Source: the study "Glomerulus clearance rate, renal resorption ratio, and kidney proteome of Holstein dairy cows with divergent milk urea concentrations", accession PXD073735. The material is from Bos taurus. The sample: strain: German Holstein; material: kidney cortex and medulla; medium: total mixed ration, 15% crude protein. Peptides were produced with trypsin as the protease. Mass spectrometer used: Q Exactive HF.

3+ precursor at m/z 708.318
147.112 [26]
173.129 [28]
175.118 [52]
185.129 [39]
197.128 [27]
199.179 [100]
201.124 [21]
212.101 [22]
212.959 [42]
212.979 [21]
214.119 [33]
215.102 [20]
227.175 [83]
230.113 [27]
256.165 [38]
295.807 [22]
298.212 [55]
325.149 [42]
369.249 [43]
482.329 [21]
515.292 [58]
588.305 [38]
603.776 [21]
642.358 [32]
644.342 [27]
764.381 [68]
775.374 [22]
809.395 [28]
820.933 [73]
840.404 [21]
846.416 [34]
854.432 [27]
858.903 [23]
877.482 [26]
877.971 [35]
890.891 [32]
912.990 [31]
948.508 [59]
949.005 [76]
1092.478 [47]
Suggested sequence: [Acetyl]-ATQADLM[Oxidation]ELDMAMEPDRK 0.85
PTMs: acetylation on the N-terminus and oxidation on M7
Molecular formula: C86H143N23O33S3
Matched intensity: 22%
Cleavages seen: 8 of 17
Protein: Catenin beta-1 (CTNNB1, Q0VCX4)
Position in protein: 2-19
Neutral mass: 2121.932 Da
Identified fragments: 147.112 = y1, 215.102 = b2, 325.149 = b3-H2O, 515.292 = y4, 644.342 = y5, 775.374 = y6, 846.416 = y7, 858.903 = y15-CH4SO++, 890.891 = y15++, 1092.478 = y9